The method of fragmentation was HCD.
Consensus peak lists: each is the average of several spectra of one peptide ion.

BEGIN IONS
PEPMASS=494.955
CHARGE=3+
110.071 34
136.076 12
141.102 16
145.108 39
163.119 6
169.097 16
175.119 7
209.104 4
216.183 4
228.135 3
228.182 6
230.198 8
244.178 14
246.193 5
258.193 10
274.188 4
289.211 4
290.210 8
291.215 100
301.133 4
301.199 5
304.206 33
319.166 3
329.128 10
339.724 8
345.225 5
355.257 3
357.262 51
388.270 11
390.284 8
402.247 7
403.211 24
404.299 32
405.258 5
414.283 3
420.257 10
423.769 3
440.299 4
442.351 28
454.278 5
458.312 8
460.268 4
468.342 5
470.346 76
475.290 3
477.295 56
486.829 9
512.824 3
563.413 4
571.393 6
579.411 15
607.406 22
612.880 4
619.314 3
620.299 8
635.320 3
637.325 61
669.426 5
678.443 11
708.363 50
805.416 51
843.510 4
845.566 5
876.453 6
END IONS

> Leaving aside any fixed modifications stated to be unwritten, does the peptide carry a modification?
Yes. To be listed: an iTRAQ 4-plex tag on the N-terminus, carbamidomethylation on C8 and an iTRAQ 4-plex tag on K10.

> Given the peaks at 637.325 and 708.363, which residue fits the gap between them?
The peaks are 71.038 apart, matching alanine (A) with residue mass 71.037.

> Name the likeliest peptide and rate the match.
[iTRAQ4plex]-VLIHAPAC[Carbamidomethyl]WK[iTRAQ4plex] (confident)

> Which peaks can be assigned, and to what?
[(291.215, "y1"), (470.346, "b3"), (637.325, "y3"), (477.295, "y2"), (357.262, "b2"), (805.416, "y5"), (708.363, "y4"), (145.108, "tag ion"), (110.071, "H immonium"), (304.206, "b4(2+)"), (442.351, "a3"), (403.211, "y5(2+)"), (607.406, "b4"), (141.102, "int(AP-CO)"), (169.097, "int(AP)"), (579.411, "a4"), (244.178, "b1"), (678.443, "b5"), (329.128, "int(PAC[Carbamidomethyl])"), (339.724, "b5(2+)"), (620.299, "y3-NH3"), (876.453, "y6"), (216.183, "a1"), (460.268, "y2-NH3"), (209.104, "int(HA)"), (274.188, "y1-NH3"), (619.314, "y3-H2O"), (319.166, "y3(2+)"), (423.769, "b7(2+)")]

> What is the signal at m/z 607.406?
Peak at m/z 607.406, assigned b4: the first 4 residues (VLIH), charge 1+.

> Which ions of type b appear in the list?
b1, b2, b3, b4, b5 and b7.